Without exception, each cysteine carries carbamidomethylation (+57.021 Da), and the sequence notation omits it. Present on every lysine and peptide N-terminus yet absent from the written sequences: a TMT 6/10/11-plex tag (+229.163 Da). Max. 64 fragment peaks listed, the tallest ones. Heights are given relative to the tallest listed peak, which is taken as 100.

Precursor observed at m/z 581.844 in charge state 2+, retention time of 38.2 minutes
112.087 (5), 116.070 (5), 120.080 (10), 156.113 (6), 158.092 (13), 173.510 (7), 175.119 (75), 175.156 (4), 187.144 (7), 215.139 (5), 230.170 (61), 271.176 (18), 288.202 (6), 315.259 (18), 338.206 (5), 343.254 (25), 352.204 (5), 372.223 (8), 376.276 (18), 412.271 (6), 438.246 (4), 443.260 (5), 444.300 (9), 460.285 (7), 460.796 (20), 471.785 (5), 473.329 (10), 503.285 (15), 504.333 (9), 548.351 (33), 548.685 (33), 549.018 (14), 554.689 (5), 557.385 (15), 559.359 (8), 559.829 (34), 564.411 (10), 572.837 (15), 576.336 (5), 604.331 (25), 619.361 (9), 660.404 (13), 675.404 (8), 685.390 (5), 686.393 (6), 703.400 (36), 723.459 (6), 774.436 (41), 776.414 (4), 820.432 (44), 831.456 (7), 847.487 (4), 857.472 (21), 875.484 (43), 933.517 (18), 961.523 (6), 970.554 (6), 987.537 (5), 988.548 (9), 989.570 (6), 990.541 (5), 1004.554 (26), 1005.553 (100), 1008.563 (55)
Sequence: LCTVATLR
Assignment confidence: 99%
Alternatives: none
Modified residues: only the fixed ones
Calculated mass: 1161.6743 Da
Matched intensity: 50%
Backbone bonds with an ion: 7 of 7
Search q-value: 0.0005
Order taken from the database: none
Ions assigned:
175.119 → y1
288.202 → y2
460.285 → y4
559.359 → y5
660.404 → y6
820.432 → y7
343.254 → b1
503.285 → b2
604.331 → b3
703.400 → b4
774.436 → b5
875.484 → b6
158.092 → y1-NH3
271.176 → y2-NH3
372.223 → y3-NH3
443.260 → y4-NH3
685.390 → b4-H2O
857.472 → b6-H2O
970.554 → b7-H2O
315.259 → a1
576.336 → a3
675.404 → a4
847.487 → a6
572.837 → p-H2O^2
187.144 → TL-CO internal
215.139 → TL internal
112.087 → immonium R-NH3
230.170 → tag ion

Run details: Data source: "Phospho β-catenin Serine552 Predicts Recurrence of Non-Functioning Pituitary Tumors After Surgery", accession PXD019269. Taxon: Homo sapiens. Recorded for this sample: material: pituitary tumour tissue; clinical group: non-functioning pituitary tumour; extract: TiO2 phosphopeptide enrichment; tmt channels: non-invasive/non-recurrent (126), invasive (127, 129), recurrent (130); fraction: bRPLC fraction 12. Protein digestion was performed with trypsin. Fragmentation by HCD; spectra measured on LTQ Orbitrap.